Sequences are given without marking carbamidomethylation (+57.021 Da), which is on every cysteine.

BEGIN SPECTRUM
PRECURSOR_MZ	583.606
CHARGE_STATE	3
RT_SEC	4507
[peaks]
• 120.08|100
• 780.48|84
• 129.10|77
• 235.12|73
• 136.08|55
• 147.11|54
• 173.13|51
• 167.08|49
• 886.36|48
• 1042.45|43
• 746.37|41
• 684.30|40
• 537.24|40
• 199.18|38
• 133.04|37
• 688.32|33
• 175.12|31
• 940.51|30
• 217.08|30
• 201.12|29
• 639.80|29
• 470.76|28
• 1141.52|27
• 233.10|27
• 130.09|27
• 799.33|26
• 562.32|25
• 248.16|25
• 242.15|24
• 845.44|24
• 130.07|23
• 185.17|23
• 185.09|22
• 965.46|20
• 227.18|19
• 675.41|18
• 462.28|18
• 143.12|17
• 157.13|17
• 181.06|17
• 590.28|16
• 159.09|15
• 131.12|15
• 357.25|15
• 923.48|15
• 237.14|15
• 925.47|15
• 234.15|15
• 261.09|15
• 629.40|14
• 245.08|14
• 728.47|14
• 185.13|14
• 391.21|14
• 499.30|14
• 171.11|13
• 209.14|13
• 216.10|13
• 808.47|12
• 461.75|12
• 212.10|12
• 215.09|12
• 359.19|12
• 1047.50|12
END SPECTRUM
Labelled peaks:
120.08 → F immonium
129.10 → y1-H2O+
130.09 → y1-NH3+
133.04 → C(cam) immonium
147.11 → y1+
233.10 → a2+
248.16 → y2+
261.09 → b2+
359.19 → y3-H2O+
391.21 → internal PHVG
537.24 → y4+
590.28 → b5-H2O+
639.80 → y11++
684.30 → y5+
688.32 → y12++
746.37 → b7-H2O+
799.33 → y6+
845.44 → b8-H2O+
886.36 → y7+
1042.45 → y9+
1047.50 → b10-H2O+
1141.52 → y10+
Candidate: EMLPHVGVSDFCETK
Assignment confidence: 0.99
Mods: only the fixed ones; Intensity explained: 43%; Protein's organism: Homo sapiens; Neutral mass: 1747.796 Da; Residues the ladder does not order: E1-M2, G7-V8, C12-E13

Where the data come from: Sample organism: Homo sapiens. Conditions of this sample: strain: A375 melanoma cell line; material: cells; extract: streptavidin enrichment of biotinylated proteins. Digested with trypsin. Acquisition: HCD on Q Exactive.